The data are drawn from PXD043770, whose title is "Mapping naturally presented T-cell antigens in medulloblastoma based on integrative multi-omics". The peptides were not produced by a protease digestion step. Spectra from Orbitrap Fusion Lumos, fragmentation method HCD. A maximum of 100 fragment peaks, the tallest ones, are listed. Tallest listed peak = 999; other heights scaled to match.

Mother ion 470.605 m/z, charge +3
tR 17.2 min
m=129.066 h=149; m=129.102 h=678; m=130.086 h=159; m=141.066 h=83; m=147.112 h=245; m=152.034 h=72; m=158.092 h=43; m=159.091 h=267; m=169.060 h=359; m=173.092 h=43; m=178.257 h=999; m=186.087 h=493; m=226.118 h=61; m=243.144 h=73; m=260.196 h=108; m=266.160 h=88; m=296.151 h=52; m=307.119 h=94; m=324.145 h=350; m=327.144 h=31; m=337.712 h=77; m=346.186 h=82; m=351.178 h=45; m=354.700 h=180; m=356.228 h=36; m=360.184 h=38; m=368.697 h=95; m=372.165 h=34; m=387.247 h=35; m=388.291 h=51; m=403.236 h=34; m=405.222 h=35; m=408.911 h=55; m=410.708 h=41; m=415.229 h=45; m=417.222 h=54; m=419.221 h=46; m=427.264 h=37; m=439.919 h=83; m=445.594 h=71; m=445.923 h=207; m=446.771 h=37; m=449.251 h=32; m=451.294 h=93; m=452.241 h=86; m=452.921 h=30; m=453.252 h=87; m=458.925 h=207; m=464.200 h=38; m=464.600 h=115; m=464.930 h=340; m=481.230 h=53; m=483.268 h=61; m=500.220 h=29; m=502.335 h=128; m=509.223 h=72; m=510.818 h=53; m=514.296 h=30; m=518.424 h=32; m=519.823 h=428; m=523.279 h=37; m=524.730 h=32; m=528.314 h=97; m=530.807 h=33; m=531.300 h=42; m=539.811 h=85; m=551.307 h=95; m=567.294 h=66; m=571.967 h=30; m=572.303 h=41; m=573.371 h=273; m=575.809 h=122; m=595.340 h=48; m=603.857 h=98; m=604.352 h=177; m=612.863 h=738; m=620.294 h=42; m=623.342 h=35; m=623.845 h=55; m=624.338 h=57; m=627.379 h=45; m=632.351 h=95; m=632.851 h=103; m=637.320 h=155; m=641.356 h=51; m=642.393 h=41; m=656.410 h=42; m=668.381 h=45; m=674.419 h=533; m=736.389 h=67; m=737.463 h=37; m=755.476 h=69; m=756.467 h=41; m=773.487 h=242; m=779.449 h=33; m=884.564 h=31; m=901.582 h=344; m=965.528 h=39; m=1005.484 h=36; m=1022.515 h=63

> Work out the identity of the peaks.
y10(2+) (612.863), y1-18 (129.102), y6 (674.419), b2 (186.087), y9(2+) (519.823), b2-17 (169.060), int(WH) (324.145), y8 (901.582), precursor-17(3+) (464.930), y5 (573.371), imm(W) (159.091), y1 (147.112), y7 (773.487), y10-17(2+) (604.352), y1-17 (130.086), b5 (637.320), y4 (502.335), b10(2+) (575.809), precursor-18(3+) (464.600), y2 (260.196), b11(2+) isotope (632.851), y10-18(2+) (603.857), int(WHKV) (551.307), b11(2+) (632.351), b6(2+) (368.697), y8(2+) (451.294), int(HK) (266.160), int(WHK) (452.241), y6(2+) (337.712), int(NK) (243.144), b4 (509.223), y7-18 (755.476), b6 (736.389), b10-17(2+) (567.294), b9 (1022.515), y10(3+) (408.911), y9-18(2+) (510.818), a4 (481.230), int(WH-28) (296.151), y3 (388.291), b7(2+) (419.221), y11-17(2+) (668.381), int(TANK) (415.229), int(TA) (173.092), a2 (158.092), y6-18 (656.410), b5-17 (620.294), y7-17 (756.467), b7-17(2+) (410.708), b6-17(2+) (360.184), int(ANKI) (427.264), b9-17 (1005.484), int(NKI) (356.228), y7(2+) (387.247), b11-18(2+) (623.342), b3 (372.165)

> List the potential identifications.
- GQWHKVTANKIK (0.99)